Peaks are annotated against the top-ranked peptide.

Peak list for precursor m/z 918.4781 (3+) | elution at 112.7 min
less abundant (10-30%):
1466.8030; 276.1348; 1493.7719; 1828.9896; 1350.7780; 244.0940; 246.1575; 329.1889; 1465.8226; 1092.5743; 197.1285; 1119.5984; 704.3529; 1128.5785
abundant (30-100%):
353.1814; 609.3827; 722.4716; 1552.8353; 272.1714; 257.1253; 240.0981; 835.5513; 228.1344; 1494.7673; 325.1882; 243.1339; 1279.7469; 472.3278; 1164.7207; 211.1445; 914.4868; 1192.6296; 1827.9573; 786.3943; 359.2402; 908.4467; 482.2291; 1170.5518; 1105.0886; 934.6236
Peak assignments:
y2 +AR: 246.1575
y3 +L: 359.2402
y4 +L: 472.3278
y5 +H: 609.3827
y6 +L: 722.4716
y7 +I: 835.5513
y8 +V: 934.6236
y10 +TE: 1164.7207
y11 +D: 1279.7469
y12 +A: 1350.7780
y13 +D: 1465.8226
y14 +S: 1552.8353
y16 +FQ: 1827.9573
y16^2: 914.4868
y20^2: 1092.5743
y22^2 +EA: 1192.6296
b2 +QQ: 257.1253
b2-NH3: 240.0981
b3-NH3: 353.1814
b4-NH3: 482.2291
b9-H2O: 908.4467
LE internal: 243.1339
ADG internal: 244.0940
FQ internal: 276.1348
Rank 1: QQLEADGAIFQSDADTEVILHLLAR
Reliability: near certain, 99%
Mods: none
Monoisotopic mass: 2752.4032 Da
Precursor mass error: +3.4 ppm
Share of listed intensity explained: 66%
Neutral mass: 2752.412 Da
Order not shown by the fragments: E4-A5, D6-I9, F10-Q11, T16-E17, A24-R25

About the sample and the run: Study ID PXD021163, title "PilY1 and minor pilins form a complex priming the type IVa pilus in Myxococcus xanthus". Material from Myxococcus xanthus DK 1622 was analysed. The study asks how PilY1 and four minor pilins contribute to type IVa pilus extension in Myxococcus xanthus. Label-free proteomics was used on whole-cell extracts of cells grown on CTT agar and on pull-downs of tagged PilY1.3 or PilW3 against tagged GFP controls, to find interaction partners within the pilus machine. Protein cleavage by trypsin. The data come from Q Exactive.